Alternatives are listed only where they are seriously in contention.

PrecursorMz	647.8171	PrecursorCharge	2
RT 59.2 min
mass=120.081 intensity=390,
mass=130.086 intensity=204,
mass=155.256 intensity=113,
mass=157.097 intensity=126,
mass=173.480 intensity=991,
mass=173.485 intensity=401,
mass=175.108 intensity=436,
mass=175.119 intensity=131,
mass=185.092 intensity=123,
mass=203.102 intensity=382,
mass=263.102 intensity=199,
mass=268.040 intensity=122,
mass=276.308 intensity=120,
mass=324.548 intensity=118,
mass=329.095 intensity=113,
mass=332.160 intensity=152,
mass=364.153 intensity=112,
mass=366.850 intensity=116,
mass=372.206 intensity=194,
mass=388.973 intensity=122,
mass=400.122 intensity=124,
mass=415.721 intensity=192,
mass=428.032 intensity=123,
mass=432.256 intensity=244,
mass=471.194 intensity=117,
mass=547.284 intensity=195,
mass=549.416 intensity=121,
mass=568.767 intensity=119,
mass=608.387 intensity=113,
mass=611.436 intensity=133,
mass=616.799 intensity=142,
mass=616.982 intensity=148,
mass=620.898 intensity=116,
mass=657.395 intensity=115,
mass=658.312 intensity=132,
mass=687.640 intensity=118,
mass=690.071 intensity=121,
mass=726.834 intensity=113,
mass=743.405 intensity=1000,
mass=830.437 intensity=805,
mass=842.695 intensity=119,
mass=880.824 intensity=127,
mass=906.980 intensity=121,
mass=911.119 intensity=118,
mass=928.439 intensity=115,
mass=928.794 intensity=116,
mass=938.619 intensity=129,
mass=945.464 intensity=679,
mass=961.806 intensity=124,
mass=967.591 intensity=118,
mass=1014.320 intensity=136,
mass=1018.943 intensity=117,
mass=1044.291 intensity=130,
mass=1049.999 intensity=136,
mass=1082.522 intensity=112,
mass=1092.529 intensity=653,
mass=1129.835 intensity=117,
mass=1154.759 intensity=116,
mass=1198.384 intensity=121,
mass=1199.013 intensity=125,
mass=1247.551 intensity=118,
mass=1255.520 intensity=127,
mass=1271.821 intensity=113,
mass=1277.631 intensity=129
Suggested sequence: TTFDSPVDTGVR
Confidence: 99%
Monoisotopic mass: 1293.6201 Da; Mass error: -0.3 ppm; Share of listed intensity explained: 47%; Backbone bonds with an ion: 7 of 11; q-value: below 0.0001; Protein: Uncharacterized protein (CHLRE_02g113950v5, A0A2K3E364); Position in protein: 130-141; Taxon: Chlamydomonas reinhardtii; Observed mass: 1293.620 Da; Order not fixed by the main ion series: P6-V7, T9-V11
Annotation: 120.08 [imm. F]; 157.10 [int. GV]; 175.11 [a2]; 175.12 [y1]; 185.09 [b2-18]; 203.10 [b2]; 263.10 [int. FD]; 332.16 [b3-18]; 364.15 [int. TFD]; 372.21 [y7^2]; 415.72 [y8^2]; 432.26 [y4]; 547.28 [y5]; 743.41 [y7]; 830.44 [y8]; 928.44 [y9-17]; 945.46 [y9]; 1092.53 [y10]

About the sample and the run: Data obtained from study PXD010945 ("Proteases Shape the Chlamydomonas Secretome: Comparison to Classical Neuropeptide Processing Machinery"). The biological source of the sample is Chlamydomonas reinhardtii. Sample conditions: material: soluble secretome of mating gametes; extract: SDS-PAGE gel slice, tryptic digest. Digestion was done with trypsin. The mass spectrometer used was Orbitrap Fusion, with HCD as the fragmentation method.